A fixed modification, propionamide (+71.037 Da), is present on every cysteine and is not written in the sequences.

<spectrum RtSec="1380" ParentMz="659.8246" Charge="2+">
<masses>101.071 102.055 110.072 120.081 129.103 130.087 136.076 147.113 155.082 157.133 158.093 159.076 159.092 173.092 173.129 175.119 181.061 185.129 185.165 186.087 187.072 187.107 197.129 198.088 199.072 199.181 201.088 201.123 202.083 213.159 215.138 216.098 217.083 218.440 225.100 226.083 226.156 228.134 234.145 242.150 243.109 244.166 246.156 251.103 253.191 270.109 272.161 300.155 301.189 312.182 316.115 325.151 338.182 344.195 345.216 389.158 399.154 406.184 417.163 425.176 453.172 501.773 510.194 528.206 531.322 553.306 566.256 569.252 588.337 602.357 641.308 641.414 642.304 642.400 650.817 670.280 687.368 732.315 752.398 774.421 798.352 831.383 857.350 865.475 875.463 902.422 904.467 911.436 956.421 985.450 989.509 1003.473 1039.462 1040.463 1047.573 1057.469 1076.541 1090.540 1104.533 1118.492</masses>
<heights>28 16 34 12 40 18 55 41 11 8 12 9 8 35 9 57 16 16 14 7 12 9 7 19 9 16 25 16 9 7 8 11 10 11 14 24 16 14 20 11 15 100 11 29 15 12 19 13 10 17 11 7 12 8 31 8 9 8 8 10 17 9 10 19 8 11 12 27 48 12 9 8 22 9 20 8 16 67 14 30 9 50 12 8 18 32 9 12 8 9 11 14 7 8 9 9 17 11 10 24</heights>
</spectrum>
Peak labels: y1 = 147.113 | y2 = 244.166 | y3 = 345.216 | y5 = 531.322 | y6 = 588.337 | y7 = 774.421 | y8 = 875.463 | y9 = 989.509 | y10 = 1076.541 | b2 = 243.109 | y1-H2O = 129.103 | y1-NH3 = 130.087 | y2-H2O = 226.156 | b2-H2O = 225.100 | b2-NH3 = 226.083 | b5-NH3 = 528.206 | b8-H2O = 857.350 | b9-H2O = 956.421 | b10-H2O = 1057.469 | a1 = 101.071 | precursor-H2O++ = 650.817 | immonium W = 159.092
Best candidate: QNSNTWGSVTPK
Est. probability: 99%
Competing matches: none
Elemental formula: C56H87N17O20
Intensity explained: 31%
Cleavages seen: 9 of 11
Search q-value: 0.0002
Precursor neutral mass: 1317.635 Da

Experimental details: Digestion of the proteins employed trypsin. Data were collected on Q Exactive.